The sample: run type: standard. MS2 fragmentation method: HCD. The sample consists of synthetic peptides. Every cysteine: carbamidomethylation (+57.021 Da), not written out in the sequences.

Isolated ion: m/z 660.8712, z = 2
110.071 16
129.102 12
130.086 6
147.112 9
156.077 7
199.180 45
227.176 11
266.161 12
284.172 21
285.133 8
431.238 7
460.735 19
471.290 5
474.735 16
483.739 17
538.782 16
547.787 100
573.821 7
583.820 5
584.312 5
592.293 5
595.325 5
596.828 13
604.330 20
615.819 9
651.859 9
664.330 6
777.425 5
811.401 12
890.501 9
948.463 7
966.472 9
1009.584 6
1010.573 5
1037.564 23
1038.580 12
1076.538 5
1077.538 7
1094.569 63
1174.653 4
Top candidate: ILPCRHLFHK (confident)
Mods: only the fixed ones | Elemental formula: C61H97N19O12S | Calculated mass: 1319.7285 Da | Mass error: -0.5 ppm | Explained intensity: 70% | Backbone bonds with an ion: 6 of 9 | Order taken from the database: P3-H6
Peak identities: imm. H at 110.07; y(1)-H2O at 129.10; y(1)-NH3 at 130.09; y(1) at 147.11; a(2) at 199.18; b(2) at 227.18; y(2)-H2O at 266.16; y(2) at 284.17; int. FH at 285.13; y(3) at 431.24; y(8)++ at 547.79; y(9)++ at 604.33; parent-H2O++ at 651.86; b(6) at 777.43; int. PCRHLF at 811.40; b(7) at 890.50; a(8) at 1009.58; b(8) at 1037.56; y(8)-NH3 at 1077.54; y(8) at 1094.57; b(9) at 1174.65